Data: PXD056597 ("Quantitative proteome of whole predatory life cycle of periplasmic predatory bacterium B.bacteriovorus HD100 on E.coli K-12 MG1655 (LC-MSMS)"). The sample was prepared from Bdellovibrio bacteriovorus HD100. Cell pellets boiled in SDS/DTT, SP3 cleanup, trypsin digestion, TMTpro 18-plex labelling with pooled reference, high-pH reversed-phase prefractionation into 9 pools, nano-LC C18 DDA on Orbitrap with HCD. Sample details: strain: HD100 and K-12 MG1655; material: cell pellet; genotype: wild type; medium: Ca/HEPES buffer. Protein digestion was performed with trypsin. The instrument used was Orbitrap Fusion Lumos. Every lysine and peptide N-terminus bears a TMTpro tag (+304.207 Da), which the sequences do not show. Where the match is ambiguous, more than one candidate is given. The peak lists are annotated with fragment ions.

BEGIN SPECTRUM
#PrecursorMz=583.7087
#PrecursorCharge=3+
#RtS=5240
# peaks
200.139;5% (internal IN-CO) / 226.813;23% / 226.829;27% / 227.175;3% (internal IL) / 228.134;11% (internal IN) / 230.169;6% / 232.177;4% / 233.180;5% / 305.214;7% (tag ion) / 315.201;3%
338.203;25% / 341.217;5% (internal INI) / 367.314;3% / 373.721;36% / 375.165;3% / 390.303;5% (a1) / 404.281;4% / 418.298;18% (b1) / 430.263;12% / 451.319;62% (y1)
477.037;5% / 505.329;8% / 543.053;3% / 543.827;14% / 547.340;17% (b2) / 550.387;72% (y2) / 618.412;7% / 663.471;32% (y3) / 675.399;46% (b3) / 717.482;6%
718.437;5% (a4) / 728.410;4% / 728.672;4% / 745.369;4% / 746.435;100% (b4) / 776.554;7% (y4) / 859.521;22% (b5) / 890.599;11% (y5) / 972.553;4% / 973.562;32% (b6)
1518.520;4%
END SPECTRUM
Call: IEQAINILVK
Chance of being right: 0.99
PTMs: only the fixed ones
Calculated monoisotopic mass: 1748.1057 Da
Error: -0.8 ppm
Matched intensity: 68%
Cleavages seen: 9 of 9
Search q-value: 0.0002
From protein: Putative regulatory protein (Bd2879, Q6MJA2)
Protein positions: 174-183
Species: Bdellovibrio bacteriovorus
Observed mass: 1748.104 Da